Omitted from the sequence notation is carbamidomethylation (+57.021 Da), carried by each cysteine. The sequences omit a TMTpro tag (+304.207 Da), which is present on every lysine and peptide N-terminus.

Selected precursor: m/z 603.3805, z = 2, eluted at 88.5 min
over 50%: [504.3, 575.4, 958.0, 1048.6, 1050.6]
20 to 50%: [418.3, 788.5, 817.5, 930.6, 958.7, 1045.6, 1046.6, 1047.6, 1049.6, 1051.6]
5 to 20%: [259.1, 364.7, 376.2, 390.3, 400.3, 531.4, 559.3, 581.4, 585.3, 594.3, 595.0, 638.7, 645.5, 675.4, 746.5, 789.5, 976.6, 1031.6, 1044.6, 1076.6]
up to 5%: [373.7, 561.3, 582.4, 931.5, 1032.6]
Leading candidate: LLNTAITR (confident)
Modifications: only the fixed ones | Monoisotopic mass: 1204.7464 Da | Intensity explained: 22% | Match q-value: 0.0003 | Species: Homo sapiens | Measured neutral mass: 1204.746 Da | Order taken from the database: none
Peak identities: 788.5 is y7; 817.5 is b5; 930.6 is b6; 418.3 is b1; 594.3 is p-H2O++; 1031.6 is b7; 531.4 is b2; 675.4 is y6; 390.3 is a1; 746.5 is b4; 645.5 is b3; 259.1 is y2-NH3; 1032.6 is b7 M+1; 931.5 is b6 M+1; 561.3 is y5

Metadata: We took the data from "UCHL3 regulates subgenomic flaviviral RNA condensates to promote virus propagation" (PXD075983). The specimen is from Homo sapiens. Recorded for this sample: strain: HEK293; material: streptavidin pulldown of cell lysate; extract: biotinylated proteins (BASU proximity labelling, streptavidin enrichment); mixed conditions: ZIKV sfRNA-BoxB or control RNA motif, Zika virus or mock infection. Proteins were proteolysed with trypsin. Mass spectrometer: Q Exactive HF. Fragmentation method: CID. MS2 resolution: low (0.5 m/z tolerance).